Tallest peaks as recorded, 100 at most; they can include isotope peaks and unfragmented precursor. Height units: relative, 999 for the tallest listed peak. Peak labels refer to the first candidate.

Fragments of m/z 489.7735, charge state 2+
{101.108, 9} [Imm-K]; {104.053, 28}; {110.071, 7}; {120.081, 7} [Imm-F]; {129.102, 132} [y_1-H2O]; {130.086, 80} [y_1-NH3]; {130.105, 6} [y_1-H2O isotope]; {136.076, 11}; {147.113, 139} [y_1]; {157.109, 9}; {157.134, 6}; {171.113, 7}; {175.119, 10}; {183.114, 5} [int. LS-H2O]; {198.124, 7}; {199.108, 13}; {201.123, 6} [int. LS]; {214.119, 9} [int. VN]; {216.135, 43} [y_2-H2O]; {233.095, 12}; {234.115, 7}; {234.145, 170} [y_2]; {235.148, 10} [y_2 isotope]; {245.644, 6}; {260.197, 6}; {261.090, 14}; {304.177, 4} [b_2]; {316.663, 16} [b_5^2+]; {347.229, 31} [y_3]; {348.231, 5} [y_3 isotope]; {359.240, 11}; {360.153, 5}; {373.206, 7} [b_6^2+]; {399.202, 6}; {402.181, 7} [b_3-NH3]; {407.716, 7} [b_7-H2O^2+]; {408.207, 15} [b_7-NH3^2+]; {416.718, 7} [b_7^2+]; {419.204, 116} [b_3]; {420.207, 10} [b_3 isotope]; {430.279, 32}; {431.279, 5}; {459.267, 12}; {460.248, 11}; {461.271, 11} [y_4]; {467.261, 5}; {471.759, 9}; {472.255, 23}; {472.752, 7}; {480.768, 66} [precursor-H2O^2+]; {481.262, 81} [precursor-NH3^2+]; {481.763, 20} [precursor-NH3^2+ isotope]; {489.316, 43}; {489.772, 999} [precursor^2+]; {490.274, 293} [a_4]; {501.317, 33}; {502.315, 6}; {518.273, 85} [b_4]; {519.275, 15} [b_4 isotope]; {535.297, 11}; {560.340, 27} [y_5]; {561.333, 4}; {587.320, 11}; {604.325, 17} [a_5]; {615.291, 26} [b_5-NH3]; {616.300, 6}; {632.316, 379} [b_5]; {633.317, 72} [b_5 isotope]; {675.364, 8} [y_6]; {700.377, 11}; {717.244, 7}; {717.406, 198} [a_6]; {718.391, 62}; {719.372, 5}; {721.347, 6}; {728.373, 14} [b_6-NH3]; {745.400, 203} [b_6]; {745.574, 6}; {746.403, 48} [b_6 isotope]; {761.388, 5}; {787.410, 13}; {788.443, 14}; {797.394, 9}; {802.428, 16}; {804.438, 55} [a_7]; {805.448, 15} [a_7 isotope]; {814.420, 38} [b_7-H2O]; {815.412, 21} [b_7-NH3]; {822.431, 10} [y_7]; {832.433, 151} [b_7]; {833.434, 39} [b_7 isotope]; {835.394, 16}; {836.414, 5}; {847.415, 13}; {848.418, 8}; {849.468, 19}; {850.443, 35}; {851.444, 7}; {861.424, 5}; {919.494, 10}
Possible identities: {"RFDVNLSK": "almost certain"}
Mods: none
Mass error: +3.1 ppm
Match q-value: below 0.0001
Protein match: Large ribosomal subunit protein bL28 (rpmB, F0R9J4)
Location: 28-35
Taxon: Cellulophaga lytica
Precursor neutral mass: 977.532 Da
Stretches of unproven order: none

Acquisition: The study's record names Cellulophaga lytica and Pseudosulfitobacter pseudonitzschiae. The study examines how coculture on agar affects the proteomes of the marine bacteria Pseudosulfitobacter pseudonitzschiae SW and Cellulophaga lytica PlyA2, which interact through microbial hitchhiking. Monocultures of each strain and cocultures were grown on rich marine agar, with four biological replicate plates per condition, and analysed by label-free shotgun proteomics. Experimental condition: material: cells from agar colonies; medium: RMAR agar (1.2% agar). Digestion of the proteins employed trypsin. Setup: Orbitrap Exploris 480, HCD.